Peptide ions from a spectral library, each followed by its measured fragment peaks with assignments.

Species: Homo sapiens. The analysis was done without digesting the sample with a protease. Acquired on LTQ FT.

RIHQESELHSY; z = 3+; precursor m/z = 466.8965
* m=110.0707 i=70 [H immonium]
* m=111.0435 i=11
* m=111.8402 i=10
* m=129.1019 i=62
* m=136.0756 i=100 [Y immonium]
* m=143.1174 i=15
* m=148.0604 i=11
* m=151.3310 i=11
* m=159.1124 i=18
* m=182.0809 i=15 [y1]
* m=189.0866 i=20
* m=190.1315 i=18
* m=204.1296 i=13 [b3++]
* m=223.0936 i=16
* m=234.4262 i=13
* m=268.1578 i=16 [b4++]
* m=269.1118 i=23 [y2]
* m=332.6806 i=25 [b5++]
* m=368.1955 i=19
* m=368.3615 i=16
* m=374.7375 i=15
* m=377.5281 i=17
* m=407.2501 i=64 [b3]
* m=423.6422 i=14
* m=440.7156 i=41 [b7++]
* m=443.8623 i=16
* m=449.1977 i=23
* m=461.2212 i=11 [precursor-NH3+++]
* m=461.9782 i=17
* m=480.2460 i=16
* m=541.8298 i=15
* m=552.2078 i=47
* m=597.8477 i=18
* m=770.2753 i=58
* m=926.5134 i=19
* m=1380.6449 i=79
* m=1398.7761 i=77
Confidence in the match: very strong

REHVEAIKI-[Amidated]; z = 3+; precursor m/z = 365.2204
* m=110.0710 i=15 [H immonium]
* m=116.0700 i=7
* m=116.9632 i=8
* m=120.0805 i=11
* m=121.1003 i=6
* m=129.1017 i=47
* m=130.0859 i=5
* m=132.1012 i=9
* m=133.0857 i=5
* m=136.0749 i=6
* m=137.0594 i=5
* m=146.0599 i=7
* m=149.0228 i=40
* m=151.0744 i=4
* m=152.8735 i=5
* m=166.1130 i=5
* m=173.0104 i=6
* m=174.2644 i=6
* m=175.0045 i=5
* m=175.0543 i=13
* m=180.0315 i=6
* m=180.1005 i=5
* m=187.1111 i=5
* m=188.9839 i=22
* m=190.9840 i=9
* m=193.0644 i=25
* m=198.1109 i=15
* m=207.0440 i=17
* m=212.1079 i=10 [b3++]
* m=220.9948 i=8
* m=221.0099 i=15
* m=221.0330 i=11
* m=221.0594 i=10
* m=223.0415 i=7
* m=226.1543 i=12
* m=229.0157 i=5
* m=233.0137 i=5
* m=233.0585 i=7
* m=241.0366 i=10
* m=246.1413 i=6
* m=260.1970 i=11
* m=260.9612 i=5
* m=267.0481 i=86
* m=267.0646 i=6
* m=270.5632 i=5
* m=277.0869 i=7
* m=285.7070 i=6
* m=286.1515 i=11 [b2]
* m=293.0526 i=7
* m=293.9626 i=5
* m=303.0527 i=5
* m=311.5426 i=5
* m=312.1314 i=5
* m=321.1885 i=5
* m=326.1631 i=27 [b5++]
* m=329.1018 i=7
* m=335.1108 i=100
* m=346.9551 i=9
* m=347.0664 i=7
* m=348.9327 i=54
* m=350.0579 i=6
* m=361.6817 i=16 [b6++]
* m=366.9442 i=9
* m=395.2140 i=11 [a3]
* m=411.2399 i=16
* m=423.2092 i=36 [b3]
* m=504.0728 i=6
* m=582.3500 i=7
* m=651.3202 i=17 [b5]
* m=722.3567 i=28 [b6]
* m=756.7915 i=8
* m=807.4443 i=12
* m=809.7460 i=8
* m=849.4652 i=45
Confidence in the match: strong

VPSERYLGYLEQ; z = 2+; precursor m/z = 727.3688
* m=110.0710 i=5
* m=120.0805 i=6
* m=129.1019 i=14
* m=130.0493 i=12 [y1-NH3]
* m=132.1056 i=2
* m=133.0857 i=5
* m=135.0270 i=3
* m=136.0617 i=6
* m=136.0753 i=6 [Y immonium]
* m=147.0760 i=24 [y1]
* m=169.1336 i=4 [a2]
* m=171.6723 i=2
* m=197.1283 i=3 [b2]
* m=229.1414 i=2
* m=231.0968 i=13
* m=240.0977 i=5
* m=241.0815 i=4
* m=243.1337 i=4 [int. LE]
* m=258.1076 i=22 [y2-H2O]
* m=260.3488 i=2
* m=270.4676 i=2
* m=276.1184 i=9 [y2]
* m=281.0503 i=5
* m=282.0503 i=2
* m=348.0710 i=2
* m=355.0684 i=4
* m=370.1610 i=4
* m=371.1920 i=3 [y3-H2O]
* m=389.2013 i=6 [y3]
* m=398.1548 i=6
* m=425.3596 i=2
* m=439.1005 i=4
* m=444.6776 i=2
* m=450.4987 i=2
* m=463.2157 i=2 [int. GYLE]
* m=483.1895 i=2
* m=483.7373 i=2
* m=522.2605 i=3
* m=533.2657 i=5 [b9++]
* m=540.2808 i=9
* m=561.9679 i=3
* m=569.3027 i=4 [b5]
* m=575.8132 i=4
* m=589.8135 i=6 [b10++]
* m=595.7973 i=3
* m=609.2820 i=3 [y5]
* m=629.8055 i=4
* m=638.3798 i=3
* m=640.3345 i=3
* m=641.4755 i=3
* m=657.1917 i=3
* m=657.3842 i=3
* m=660.8450 i=3
* m=690.7091 i=7
* m=747.9224 i=7
* m=748.2289 i=9
* m=763.8084 i=8
* m=783.9319 i=8
* m=792.4085 i=6
* m=793.4011 i=6
* m=796.6517 i=7
* m=805.2863 i=8
* m=818.4493 i=7
* m=832.2452 i=11
* m=834.2042 i=6
* m=838.8230 i=7
* m=843.3784 i=7
* m=845.4494 i=27 [b7]
* m=864.4703 i=6
* m=865.9095 i=4
* m=866.0129 i=4
* m=867.2327 i=3
* m=870.4652 i=6
* m=876.1918 i=4
* m=879.7694 i=4
* m=880.7244 i=4
* m=889.2207 i=5
* m=890.5582 i=5
* m=902.4713 i=5 [b8]
* m=907.1273 i=4
* m=912.3499 i=4
* m=943.8283 i=5
* m=944.7926 i=4
* m=952.2557 i=4
* m=966.4705 i=7
* m=1065.5349 i=51 [b9]
* m=1079.5475 i=9
* m=1150.6208 i=19 [a10]
* m=1178.6162 i=58 [b10]
* m=1208.5900 i=23
* m=1257.6088 i=27 [y10]
* m=1279.6759 i=5
* m=1307.6564 i=90 [b11]
* m=1354.6532 i=38 [y11]
* m=1453.7275 i=100 [precursor]
Confidence in the match: very strong